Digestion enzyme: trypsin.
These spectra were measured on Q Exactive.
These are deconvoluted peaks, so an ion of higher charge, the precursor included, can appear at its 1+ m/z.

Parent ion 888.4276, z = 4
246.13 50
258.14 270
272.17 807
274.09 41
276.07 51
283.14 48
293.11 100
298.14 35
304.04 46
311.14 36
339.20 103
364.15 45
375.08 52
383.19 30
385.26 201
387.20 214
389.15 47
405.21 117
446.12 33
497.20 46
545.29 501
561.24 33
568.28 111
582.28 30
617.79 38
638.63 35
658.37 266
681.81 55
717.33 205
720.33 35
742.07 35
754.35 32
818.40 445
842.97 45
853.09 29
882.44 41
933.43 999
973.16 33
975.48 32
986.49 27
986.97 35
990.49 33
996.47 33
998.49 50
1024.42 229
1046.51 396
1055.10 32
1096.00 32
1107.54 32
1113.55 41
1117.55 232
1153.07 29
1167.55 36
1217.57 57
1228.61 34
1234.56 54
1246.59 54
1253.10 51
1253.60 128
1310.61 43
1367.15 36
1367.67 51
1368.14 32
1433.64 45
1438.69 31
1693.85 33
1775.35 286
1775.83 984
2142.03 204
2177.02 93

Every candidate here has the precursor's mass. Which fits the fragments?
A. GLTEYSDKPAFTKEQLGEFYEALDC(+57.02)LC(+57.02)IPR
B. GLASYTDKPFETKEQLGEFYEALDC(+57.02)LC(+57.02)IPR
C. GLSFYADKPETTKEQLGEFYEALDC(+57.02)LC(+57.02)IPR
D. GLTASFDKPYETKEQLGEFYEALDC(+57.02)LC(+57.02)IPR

The peptide is GLSFYADKPETTKEQLGEFYEALDC(+57.02)LC(+57.02)IPR (C). Matched ions (b and y): 16 for A, 15 for B, 19 for C and 15 for D.

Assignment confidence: very strong
Peaks accounted for:
258.14 → b3
272.17 → y2
276.07 → internal DC(+57.02)
283.14 → internal FY-CO
293.11 → internal YE
311.14 → internal FY
364.15 → internal YEA
385.26 → y3
387.20 → b4-H2O
389.15 → internal LDC(+57.02)
405.21 → b4
497.20 → internal FYAD
545.29 → y4
568.28 → b5
658.37 → y5
754.35 → b7
818.40 → y6
882.44 → b8
933.43 → y7
1046.51 → y8
1117.55 → y9
1217.57 → b21 2+
1246.59 → y10
1253.10 → b22 2+
1253.60 → b22 2+ 13C
1310.61 → b12
1367.15 → b24 2+
2142.03 → b19